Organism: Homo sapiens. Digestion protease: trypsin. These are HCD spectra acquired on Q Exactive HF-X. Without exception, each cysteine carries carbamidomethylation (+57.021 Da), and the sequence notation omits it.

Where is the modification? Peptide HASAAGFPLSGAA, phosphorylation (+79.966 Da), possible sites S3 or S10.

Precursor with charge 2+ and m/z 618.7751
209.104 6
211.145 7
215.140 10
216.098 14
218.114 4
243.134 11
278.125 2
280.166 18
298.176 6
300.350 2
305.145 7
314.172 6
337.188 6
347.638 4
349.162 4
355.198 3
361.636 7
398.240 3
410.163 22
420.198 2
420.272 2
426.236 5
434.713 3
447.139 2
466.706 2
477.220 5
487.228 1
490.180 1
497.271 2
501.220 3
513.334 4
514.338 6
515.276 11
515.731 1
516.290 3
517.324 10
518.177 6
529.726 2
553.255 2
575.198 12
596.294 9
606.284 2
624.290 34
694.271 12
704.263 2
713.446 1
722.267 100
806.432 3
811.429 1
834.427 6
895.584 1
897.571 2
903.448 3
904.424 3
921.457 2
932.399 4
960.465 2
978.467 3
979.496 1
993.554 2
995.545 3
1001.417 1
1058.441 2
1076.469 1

S3 fits b8(2+) at 410.163, b6 at 575.198 and b7 at 722.267; the alternative, S10, fails to. With the modification at S3, the peptide reads HAS[+79.9663]AAGFPLSGAA.

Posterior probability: 0.99
Labelled peaks: 218.114 (y3), 305.145 (y4), 515.276 (y6), 209.104 (b2), 447.139 (b4), 518.177 (b5), 575.198 (b6), 722.267 (b7), 361.636 (b7(2+)), 410.163 (b8(2+)), 932.399 (b9), 466.706 (b9(2+)), 1076.469 (b11), 497.271 (y6-H2O), 278.125 (b3-H3PO4), 349.162 (b4-H3PO4), 420.198 (b5-H3PO4), 477.220 (b6-H3PO4), 624.290 (b7-H3PO4), 704.263 (b7-H2O), 834.427 (b9-H3PO4), 921.457 (b10-H3PO4), 1001.417 (b10-H2O), 501.220 (b10-H2O(2+)), 1058.441 (b11-H2O), 529.726 (b11-H2O(2+)), 490.180 (a5), 694.271 (a7), 211.145 (int PL), 216.098 (int SGA), 280.166 (int PLS-H2O), 298.176 (int PLS), 355.198 (int PLSG), 426.236 (int PLSGA)